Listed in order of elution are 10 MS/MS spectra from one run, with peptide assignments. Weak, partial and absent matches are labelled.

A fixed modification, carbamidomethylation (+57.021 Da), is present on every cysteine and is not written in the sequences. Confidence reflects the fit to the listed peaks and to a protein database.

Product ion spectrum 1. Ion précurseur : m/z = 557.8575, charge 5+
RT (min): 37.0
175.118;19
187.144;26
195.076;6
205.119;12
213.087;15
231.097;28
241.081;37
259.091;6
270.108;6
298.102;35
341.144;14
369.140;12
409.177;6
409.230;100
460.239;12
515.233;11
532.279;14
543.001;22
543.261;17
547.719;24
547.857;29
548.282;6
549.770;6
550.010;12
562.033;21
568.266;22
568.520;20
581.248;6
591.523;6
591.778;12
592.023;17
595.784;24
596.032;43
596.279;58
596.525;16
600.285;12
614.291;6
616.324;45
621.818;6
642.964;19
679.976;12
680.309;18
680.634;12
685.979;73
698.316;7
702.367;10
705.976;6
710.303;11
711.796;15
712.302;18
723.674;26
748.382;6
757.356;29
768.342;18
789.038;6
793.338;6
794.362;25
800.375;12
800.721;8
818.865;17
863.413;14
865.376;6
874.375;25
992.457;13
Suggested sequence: EEGAQTLEEDRAQTPHEDGGPQPHR as its M+1 isotope
Reliability: 90%
Other contenders: n/a
Formula: C113H174N38O45
Calculated mass: 2783.2495 Da
Measured neutral mass: 2784.251 Da (M+1 peak)
Order taken from the database: G3-Q5, E9-H16, G19-Q22, P23-H24
Ions assigned: 175.118 y1; 205.119 y3(2+); 231.097 a2; 241.081 b2-H2O; 259.091 b2; 298.102 b3-H2O; 369.140 b4-H2O; 409.230 y3; 642.964 y17(3+); 685.979 y18(3+); 723.674 y19(3+); 748.382 y7; 757.356 y20(3+); 863.413 y8; 992.457 y9

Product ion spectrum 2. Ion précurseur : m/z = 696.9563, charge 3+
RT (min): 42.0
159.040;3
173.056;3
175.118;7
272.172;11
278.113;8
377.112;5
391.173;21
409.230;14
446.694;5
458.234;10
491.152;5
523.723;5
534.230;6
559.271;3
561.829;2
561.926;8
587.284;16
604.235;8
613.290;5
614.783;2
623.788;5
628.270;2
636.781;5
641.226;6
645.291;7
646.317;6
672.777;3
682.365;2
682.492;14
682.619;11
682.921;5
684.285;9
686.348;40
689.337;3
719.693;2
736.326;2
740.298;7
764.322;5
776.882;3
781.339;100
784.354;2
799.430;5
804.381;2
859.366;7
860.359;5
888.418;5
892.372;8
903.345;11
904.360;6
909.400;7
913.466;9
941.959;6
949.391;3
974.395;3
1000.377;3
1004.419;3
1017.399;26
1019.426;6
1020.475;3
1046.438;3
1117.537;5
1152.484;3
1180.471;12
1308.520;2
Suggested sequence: [Carbamyl]-DGSSNHVYNYQPCDHPR
Reliability: 99%
Other contenders: n/a
Formula: C86H121N29O31S
Calculated mass: 2087.8504 Da
Precursor error: -1.6 ppm
Measured neutral mass: 2087.847 Da
Order taken from the database: G2-H6, Y8-N9, C13-D14
Ions assigned: 159.040 b1; 175.118 y1; 272.172 y2; 278.113 int. YN; 391.173 y6(2+); 409.230 y3; 446.694 y7-NH3(2+); 641.226 b6; 684.285 y5; 740.298 b7; 781.339 y6; 892.372 y7-NH3; 909.400 y7; 1000.377 b9-NH3; 1017.399 b9; 1180.471 b10; 1308.520 b11

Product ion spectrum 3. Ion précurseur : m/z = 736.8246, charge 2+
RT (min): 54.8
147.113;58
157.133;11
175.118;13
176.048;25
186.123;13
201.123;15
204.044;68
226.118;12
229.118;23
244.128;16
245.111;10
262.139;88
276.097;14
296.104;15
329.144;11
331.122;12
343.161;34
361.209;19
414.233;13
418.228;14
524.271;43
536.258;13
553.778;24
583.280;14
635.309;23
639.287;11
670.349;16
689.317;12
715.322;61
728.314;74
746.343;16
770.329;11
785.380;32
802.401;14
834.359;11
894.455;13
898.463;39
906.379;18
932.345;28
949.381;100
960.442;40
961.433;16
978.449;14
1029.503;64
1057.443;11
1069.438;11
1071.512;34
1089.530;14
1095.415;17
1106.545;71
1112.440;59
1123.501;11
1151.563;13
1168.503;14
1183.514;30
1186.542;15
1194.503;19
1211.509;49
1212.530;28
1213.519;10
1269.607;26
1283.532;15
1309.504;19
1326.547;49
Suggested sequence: [Carbamyl]-CYPDRVDYVDK
Reliability: 99%
Other contenders: n/a
Formula: C63H93N17O22S
Calculated mass: 1471.6402 Da
Precursor error: -3.8 ppm
Measured neutral mass: 1471.635 Da
Order taken from the database: P3-D4, R5-V6
Ions assigned: 147.113 y1; 176.048 a1; 204.044 b1; 244.128 y2-H2O; 245.111 y2-NH3; 262.139 y2; 361.209 y3; 524.271 y4; 553.778 y9(2+); 583.280 int. PDRVD; 635.309 y10(2+); 639.287 y5; 728.314 prec-NH3(2+); 746.343 int. PDRVDY; 834.359 b6; 894.455 y7; 932.345 b7-NH3; 949.381 b7; 1089.530 y9-NH3; 1095.415 b8-NH3; 1106.545 y9; 1112.440 b8; 1183.514 a9; 1194.503 b9-NH3; 1211.509 b9; 1269.607 y10; 1309.504 b10-NH3; 1326.547 b10

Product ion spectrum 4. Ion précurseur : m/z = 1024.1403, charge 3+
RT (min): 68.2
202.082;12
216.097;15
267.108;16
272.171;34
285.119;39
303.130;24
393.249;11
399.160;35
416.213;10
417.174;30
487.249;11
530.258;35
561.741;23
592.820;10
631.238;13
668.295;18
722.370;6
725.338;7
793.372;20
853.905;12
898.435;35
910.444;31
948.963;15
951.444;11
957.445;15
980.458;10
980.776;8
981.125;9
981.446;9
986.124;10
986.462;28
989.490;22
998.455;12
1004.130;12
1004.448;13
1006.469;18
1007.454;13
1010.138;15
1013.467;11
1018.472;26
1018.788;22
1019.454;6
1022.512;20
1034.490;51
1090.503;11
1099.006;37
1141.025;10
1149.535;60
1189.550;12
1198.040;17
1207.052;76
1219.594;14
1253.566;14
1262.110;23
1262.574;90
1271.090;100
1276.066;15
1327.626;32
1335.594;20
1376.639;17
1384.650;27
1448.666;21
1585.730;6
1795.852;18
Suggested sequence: [Carbamyl]-ASTNIQDTEGNTPLHLACDEERVEEAK
Reliability: 99%
Other contenders: n/a
Formula: C124H200N38O51S
Calculated mass: 3069.3945 Da
Precursor error: +1.5 ppm
Measured neutral mass: 3069.399 Da
Order taken from the database: G10-N11, P13-L14, A17-D19, E20-K27
Ions assigned: 202.082 b2; 216.097 int. TN; 285.119 b3-H2O; 303.130 b3; 399.160 b4-H2O; 416.213 int. STNI; 417.174 b4; 530.258 b5; 668.295 y11(2+); 793.372 y13(2+); 898.435 y15(2+); 948.963 y16(2+); 986.124 y26(3+); 986.462 y26(3+)+i; 989.490 y8; 1018.472 prec-NH3(3+); 1034.490 y18(2+); 1090.503 y19-NH3(2+); 1099.006 y19(2+); 1141.025 y20-NH3(2+); 1149.535 y20(2+); 1198.040 y21-H2O(2+); 1207.052 y21(2+); 1262.574 y22-NH3(2+); 1271.090 y22(2+); 1327.626 y23(2+); 1335.594 y11; 1384.650 y24(2+); 1448.666 y12; 1585.730 y13; 1795.852 y15

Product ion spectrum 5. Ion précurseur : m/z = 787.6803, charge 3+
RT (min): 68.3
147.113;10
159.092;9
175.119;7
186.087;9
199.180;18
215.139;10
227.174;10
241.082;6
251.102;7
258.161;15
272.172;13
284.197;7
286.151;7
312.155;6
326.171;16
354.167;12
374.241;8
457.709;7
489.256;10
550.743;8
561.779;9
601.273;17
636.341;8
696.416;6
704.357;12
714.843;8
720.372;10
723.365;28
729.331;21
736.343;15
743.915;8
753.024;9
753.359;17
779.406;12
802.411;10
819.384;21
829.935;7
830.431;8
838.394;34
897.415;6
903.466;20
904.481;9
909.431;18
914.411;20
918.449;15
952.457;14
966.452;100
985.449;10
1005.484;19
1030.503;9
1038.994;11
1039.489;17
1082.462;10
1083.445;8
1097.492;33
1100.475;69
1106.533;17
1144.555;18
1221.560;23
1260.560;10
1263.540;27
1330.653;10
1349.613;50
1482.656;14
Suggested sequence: ERWEQGQADYMGADSFDNIK as its M+1 isotope
Reliability: 90%
Other contenders: n/a
Formula: C101H146N28O36S
Calculated mass: 2359.0175 Da
Measured neutral mass: 2360.019 Da (M+1 peak)
Order taken from the database: E1-R2, W3-E4, G6-Q7, S15-D17, N18-I19
Ions assigned: 147.113 y1; 159.092 imm. W; 186.087 int. QG; 286.151 b2; 374.241 y3; 457.709 b7(2+); 550.743 b9(2+); 601.273 b4; 723.365 y6; 729.331 b5; 838.394 y7; 909.431 y8; 914.411 b7; 966.452 y9; 985.449 b8; 1082.462 b9-H2O; 1083.445 b9-NH3; 1097.492 y10; 1100.475 b9; 1260.560 y11; 1263.540 b10

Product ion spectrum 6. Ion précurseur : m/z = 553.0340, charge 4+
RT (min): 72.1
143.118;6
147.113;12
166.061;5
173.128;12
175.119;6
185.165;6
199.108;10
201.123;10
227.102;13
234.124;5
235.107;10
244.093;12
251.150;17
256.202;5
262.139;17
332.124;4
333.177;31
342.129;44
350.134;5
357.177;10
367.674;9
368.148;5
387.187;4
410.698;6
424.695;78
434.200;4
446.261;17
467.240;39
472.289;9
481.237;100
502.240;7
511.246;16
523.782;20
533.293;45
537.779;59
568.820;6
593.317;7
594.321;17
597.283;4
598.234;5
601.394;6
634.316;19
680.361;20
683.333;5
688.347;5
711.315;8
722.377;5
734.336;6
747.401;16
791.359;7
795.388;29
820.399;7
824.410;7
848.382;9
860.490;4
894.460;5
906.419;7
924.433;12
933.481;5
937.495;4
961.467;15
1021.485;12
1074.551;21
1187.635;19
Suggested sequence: IHCSVHNIIIPEDFSIADK as its M+1 isotope
Reliability: 90%
Other contenders: n/a
Formula: C98H154N26O30S
Calculated mass: 2207.1045 Da
Measured neutral mass: 2208.107 Da (M+1 peak)
Order taken from the database: I1-H2, C3-V5
Ions assigned: 147.113 y1; 173.128 int. SI-CO; 199.108 int. PE-CO; 201.123 int. SI; 227.102 int. PE; 235.107 int. FS; 251.150 b2; 262.139 y2; 332.124 int. DFS-H2O; 333.177 y3; 342.129 int. PED; 350.134 int. DFS; 367.674 b6(2+); 387.187 int. SIAD; 424.695 b7(2+); 446.261 y4; 481.237 b8(2+); 502.240 y9-H2O(2+); 511.246 y9(2+); 533.293 y5; 537.779 b9(2+); 594.321 b10(2+); 597.283 b5; 680.361 y6; 734.336 b6; 795.388 y7; 848.382 b7; 906.419 y8-H2O; 924.433 y8; 961.467 b8; 1021.485 y9; 1074.551 b9; 1187.635 b10

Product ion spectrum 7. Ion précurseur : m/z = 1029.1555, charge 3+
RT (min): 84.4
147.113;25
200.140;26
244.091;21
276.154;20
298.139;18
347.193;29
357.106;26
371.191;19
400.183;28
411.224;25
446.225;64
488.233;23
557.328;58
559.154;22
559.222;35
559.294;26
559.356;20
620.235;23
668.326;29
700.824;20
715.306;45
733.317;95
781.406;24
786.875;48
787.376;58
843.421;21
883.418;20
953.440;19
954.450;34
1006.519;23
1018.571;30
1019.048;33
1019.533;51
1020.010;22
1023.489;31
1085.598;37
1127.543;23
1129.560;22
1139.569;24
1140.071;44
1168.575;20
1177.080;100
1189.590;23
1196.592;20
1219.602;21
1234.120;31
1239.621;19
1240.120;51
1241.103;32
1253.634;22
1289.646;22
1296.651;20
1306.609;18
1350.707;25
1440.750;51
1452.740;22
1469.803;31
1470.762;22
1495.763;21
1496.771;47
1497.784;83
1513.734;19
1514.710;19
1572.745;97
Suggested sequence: CSEN[Deamidated]KLPAELQELPGLSHQYWSAPSDK
Reliability: 90%
Other contenders: n/a
Formula: C135H205N35O46S
Calculated mass: 3084.4499 Da
Precursor error: -1.7 ppm
Measured neutral mass: 3084.445 Da
Order taken from the database: C1-K5, P7-E12, P14-Q19, Y20-A23, P24-D26
Ions assigned: 147.113 y1; 298.139 int. PAE; 371.191 int. ELQ; 411.224 int. LPAE; 446.225 y4; 620.235 b5; 668.326 int. PAELQE; 700.824 b12(2+); 715.306 b6-H2O; 733.317 b6; 786.875 y14(2+); 787.376 y14(2+)+i; 843.421 y15(2+); 953.440 y8; 1020.010 y18-NH3(2+); 1023.489 prec-NH3(3+); 1168.575 y21-NH3(2+); 1177.080 y21(2+); 1513.734 b13; 1572.745 y14

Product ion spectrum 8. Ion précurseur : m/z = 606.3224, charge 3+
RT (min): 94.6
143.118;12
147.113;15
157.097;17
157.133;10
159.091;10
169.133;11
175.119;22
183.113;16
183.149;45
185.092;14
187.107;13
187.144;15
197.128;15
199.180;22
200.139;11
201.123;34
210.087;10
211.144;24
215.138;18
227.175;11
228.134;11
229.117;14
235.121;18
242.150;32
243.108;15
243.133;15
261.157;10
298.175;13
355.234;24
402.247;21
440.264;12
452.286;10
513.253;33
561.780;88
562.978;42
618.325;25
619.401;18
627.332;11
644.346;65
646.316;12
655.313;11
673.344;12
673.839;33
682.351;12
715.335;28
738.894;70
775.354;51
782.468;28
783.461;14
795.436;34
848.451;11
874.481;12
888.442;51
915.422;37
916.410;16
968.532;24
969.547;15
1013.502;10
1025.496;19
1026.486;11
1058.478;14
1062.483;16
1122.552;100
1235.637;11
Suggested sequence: [Carbamyl]-SPLLQLPHIEEDNLR
Reliability: 99%
Other contenders: n/a
Formula: C79H129N23O26
Calculated mass: 1815.9479 Da
Precursor error: -1.4 ppm
Measured neutral mass: 1815.945 Da
Order taken from the database: E11-D12, N13-L14
Ions assigned: 175.119 y1; 183.149 int. PL-CO; 199.180 int. LL-CO; 200.139 int. NL-CO; 210.087 b2-H2O; 211.144 int. PL; 215.138 int. IE-CO; 227.175 int. LL; 228.134 int. NL; 235.121 int. PH; 242.150 int. LQ; 243.133 int. IE; 355.234 int. LLQ; 402.247 y3; 452.286 int. PLLQ; 513.253 y8(2+); 561.780 y9(2+); 562.978 y14(3+); 618.325 y10(2+); 646.316 y5; 673.344 y11-H2O(2+); 673.839 y11-NH3(2+); 682.351 y11(2+); 738.894 y12(2+); 775.354 y6; 795.436 y13(2+); 888.442 y7; 1025.496 y8; 1122.552 y9; 1235.637 y10

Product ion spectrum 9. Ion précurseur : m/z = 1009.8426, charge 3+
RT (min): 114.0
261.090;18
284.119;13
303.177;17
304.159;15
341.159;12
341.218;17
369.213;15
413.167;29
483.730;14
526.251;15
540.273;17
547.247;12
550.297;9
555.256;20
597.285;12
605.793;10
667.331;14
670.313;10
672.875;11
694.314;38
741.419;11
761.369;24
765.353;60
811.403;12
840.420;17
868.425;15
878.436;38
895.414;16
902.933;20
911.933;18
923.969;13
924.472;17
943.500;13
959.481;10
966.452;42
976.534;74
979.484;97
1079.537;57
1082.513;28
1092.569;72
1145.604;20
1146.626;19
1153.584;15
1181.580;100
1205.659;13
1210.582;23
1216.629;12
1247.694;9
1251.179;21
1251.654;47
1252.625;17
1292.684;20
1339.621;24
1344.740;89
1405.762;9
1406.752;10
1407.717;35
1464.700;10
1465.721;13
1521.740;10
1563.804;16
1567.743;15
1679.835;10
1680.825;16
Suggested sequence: PADEIAVDRDVPWGVDSLITLAFQ[Deamidated]DQR
Reliability: 55%
Other contenders: PADEIAVDRDVPWGVDSLITLAFQDQ[Deamidated]R (confidence 45%)
These differ only in where the modification sits.
Measured neutral mass: 3026.506 Da
Ions assigned (top candidate): 303.177 y2; 341.159 int. PWG; 413.167 b4; 526.251 b5; 547.247 y4; 555.256 int. PWGVD; 597.285 b6; 694.314 y5; 761.369 b14(2+); 765.353 y6; 868.425 b16(2+); 878.436 y7; 902.933 b17-H2O(2+); 911.933 b17(2+); 923.969 y16(2+); 924.472 y16(2+)+i; 959.481 b18-H2O(2+); 979.484 y8; 1082.513 b10; 1092.569 y9; 1153.584 a11; 1181.580 b11; 1205.659 y10; 1292.684 y11; 1407.717 y12; 1464.700 b13; 1465.721 y26(2+); 1521.740 b14; 1563.804 y14

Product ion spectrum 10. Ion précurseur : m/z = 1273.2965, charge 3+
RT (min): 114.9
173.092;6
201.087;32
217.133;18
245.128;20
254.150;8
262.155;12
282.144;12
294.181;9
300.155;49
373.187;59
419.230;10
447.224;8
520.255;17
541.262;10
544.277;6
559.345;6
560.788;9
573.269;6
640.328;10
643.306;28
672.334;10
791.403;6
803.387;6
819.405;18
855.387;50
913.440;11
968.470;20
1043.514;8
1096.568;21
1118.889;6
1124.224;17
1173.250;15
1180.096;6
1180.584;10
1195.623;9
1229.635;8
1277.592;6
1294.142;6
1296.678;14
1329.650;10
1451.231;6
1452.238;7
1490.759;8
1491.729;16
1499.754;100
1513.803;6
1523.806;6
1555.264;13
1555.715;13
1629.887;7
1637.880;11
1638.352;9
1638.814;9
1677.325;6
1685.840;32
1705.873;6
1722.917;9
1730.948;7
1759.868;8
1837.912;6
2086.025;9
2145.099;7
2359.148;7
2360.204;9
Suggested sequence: EAVFPFQPGSVAEVCITFDQANLTVKLPDGYEFK as its M+1 isotope
Reliability: 90%
Other contenders: n/a
Formula: C176H262N40O53S
Calculated mass: 3815.8757 Da
Measured neutral mass: 3816.868 Da (M+1 peak)
Order taken from the database: E1-A2, F6-Q7, G9-V11, C15-I16, T17-F18, Q20-A21, N22-L23, P28-D29, G30-E32, F33-K34
Ions assigned: 173.092 a2; 201.087 b2; 217.133 int. FP-CO; 245.128 int. FP; 282.144 b3-H2O; 294.181 y2; 300.155 b3; 373.187 int. PFQ; 419.230 a4; 447.224 b4; 520.255 int. FPFQ; 541.262 int. PGSVAE; 544.277 b5; 640.328 y11-NH3(2+); 643.306 y5; 791.403 a7; 819.405 b7; 855.387 y7; 968.470 y8; 1043.514 y18(2+); 1096.568 y9; 1173.250 y31(3+); 1180.096 y20(2+); 1195.623 y10; 1229.635 y21(2+); 1294.142 y22(2+); 1296.678 y11; 1329.650 y23(2+); 1451.231 y26(2+); 1490.759 y27-H2O(2+); 1499.754 y27(2+); 1523.806 y13; 1555.264 y28-NH3(2+); 1677.325 y30-NH3(2+); 1685.840 y30(2+); 1705.873 y15-NH3; 1722.917 y15; 1837.912 y16; 2086.025 y18; 2359.148 y20

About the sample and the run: The sample originates from Homo sapiens. Sample conditions: strain: NB4; material: cells; medium: RPMI-1640; method: label-free nanoLC-MS/MS, Q Exactive, Top10 HCD. Proteins were subjected to digestion with trypsin. Fragmentation method: HCD.